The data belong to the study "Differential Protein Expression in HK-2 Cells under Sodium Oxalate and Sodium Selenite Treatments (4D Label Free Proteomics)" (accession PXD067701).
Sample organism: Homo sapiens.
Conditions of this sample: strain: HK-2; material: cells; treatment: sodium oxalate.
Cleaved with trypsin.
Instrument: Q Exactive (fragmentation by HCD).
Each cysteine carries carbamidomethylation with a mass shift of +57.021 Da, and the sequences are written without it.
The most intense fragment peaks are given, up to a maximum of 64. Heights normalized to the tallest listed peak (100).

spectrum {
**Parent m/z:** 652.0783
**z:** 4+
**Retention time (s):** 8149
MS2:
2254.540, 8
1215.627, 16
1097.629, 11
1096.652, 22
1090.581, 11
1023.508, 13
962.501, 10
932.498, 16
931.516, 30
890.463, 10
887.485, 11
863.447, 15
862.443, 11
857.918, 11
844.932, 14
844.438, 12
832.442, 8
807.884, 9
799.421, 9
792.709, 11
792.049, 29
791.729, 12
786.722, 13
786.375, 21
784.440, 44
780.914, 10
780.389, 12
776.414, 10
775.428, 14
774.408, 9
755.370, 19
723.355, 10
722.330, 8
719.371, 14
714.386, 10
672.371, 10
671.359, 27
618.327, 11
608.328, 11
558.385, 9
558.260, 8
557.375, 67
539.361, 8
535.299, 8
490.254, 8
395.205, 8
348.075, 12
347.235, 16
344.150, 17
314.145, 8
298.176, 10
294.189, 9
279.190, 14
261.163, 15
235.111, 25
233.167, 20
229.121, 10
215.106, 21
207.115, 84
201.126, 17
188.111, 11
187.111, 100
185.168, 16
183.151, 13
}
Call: DVQSMDELKDVYNHFLLYYGR (90%)
Modifications: none
Explained intensity: 28%
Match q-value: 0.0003
Protein: Transcription elongation factor SPT6 (SUPT6H, Q7KZ85)
Observed mass: 2604.284 Da
Residues the ladder does not order: D1-V2, Q3-L8, D10-H14, G20-R21
What each peak is: 187.111 a2; 784.440 y6; 931.516 y7; 792.049 b19+++; 671.359 y5; 215.106 b2; 844.932 y13++ isotope; 780.389 y12++; 844.438 y13++; 558.260 y4; 395.205 y3